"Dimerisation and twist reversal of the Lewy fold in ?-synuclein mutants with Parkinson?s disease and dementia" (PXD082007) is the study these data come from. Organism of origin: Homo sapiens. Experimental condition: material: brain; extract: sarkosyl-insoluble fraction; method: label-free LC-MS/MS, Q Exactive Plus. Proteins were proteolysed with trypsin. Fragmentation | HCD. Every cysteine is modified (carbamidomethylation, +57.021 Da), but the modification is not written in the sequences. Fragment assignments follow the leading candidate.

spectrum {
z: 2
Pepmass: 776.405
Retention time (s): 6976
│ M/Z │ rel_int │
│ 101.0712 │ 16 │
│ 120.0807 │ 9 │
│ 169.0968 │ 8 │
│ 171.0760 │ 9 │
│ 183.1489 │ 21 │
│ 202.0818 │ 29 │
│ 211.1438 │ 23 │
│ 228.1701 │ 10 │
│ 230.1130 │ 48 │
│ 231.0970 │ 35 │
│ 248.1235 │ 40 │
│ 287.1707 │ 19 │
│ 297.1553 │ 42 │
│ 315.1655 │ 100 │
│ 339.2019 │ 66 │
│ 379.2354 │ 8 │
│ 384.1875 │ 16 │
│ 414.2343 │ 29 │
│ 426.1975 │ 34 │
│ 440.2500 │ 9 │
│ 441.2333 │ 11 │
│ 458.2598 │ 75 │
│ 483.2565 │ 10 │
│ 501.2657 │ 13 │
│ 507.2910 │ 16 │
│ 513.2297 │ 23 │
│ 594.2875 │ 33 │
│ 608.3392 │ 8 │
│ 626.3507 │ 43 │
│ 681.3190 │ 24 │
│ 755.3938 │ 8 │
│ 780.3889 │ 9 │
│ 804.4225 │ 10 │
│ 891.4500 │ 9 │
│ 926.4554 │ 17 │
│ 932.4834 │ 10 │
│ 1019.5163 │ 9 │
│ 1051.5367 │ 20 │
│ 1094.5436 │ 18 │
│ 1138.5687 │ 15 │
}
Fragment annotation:
* 248.1235 = y(2) +QT
* 458.2598 = y(4) +PL
* 626.3507 = y(6) +PA
* 755.3938 = y(7) +E
* 1051.5367 = y(10) +PAQ
* 1138.5687 = y(11) +S
* 202.0818 = b(2) +NS
* 315.1655 = b(3) +L
* 414.2343 = b(4) +V
* 501.2657 = b(5) +S
* 926.4554 = b(9)
* 1094.5436 = b(11) +PA
* 230.1130 = y(2)-18
* 231.0970 = y(2)-17
* 440.2500 = y(4)-18
* 441.2333 = y(4)-17
* 608.3392 = y(6)-18
* 297.1553 = b(3)-18
* 483.2565 = b(5)-18
* 780.3889 = b(8)-17
* 287.1707 = a(3)
* 169.0968 = internal PA
* 183.1489 = internal PL-28
* 211.1438 = internal PL
* 339.2019 = internal PLQ
* 379.2354 = internal PAPL
* 384.1875 = internal SPAQ
* 426.1975 = internal PAQE
* 507.2910 = internal PAPLQ
* 594.2875 = internal PAQEPA
* 101.0712 = immonium Q
Candidates:
- NSLVSPAQEPAPLQT 0.99
Monoisotopic mass: 1550.7940 Da
Matched intensity: 88%
Cleavages seen: 8 of 14
Protein match: Calcium/calmodulin-dependent protein kinase type II subunit gamma (CAMK2G, Q13555)
Position in protein: 348-362
Taxon: Homo sapiens
Stretches of unproven order: N1-S2, P6-Q8, P10-A11, P12-L13, Q14-T15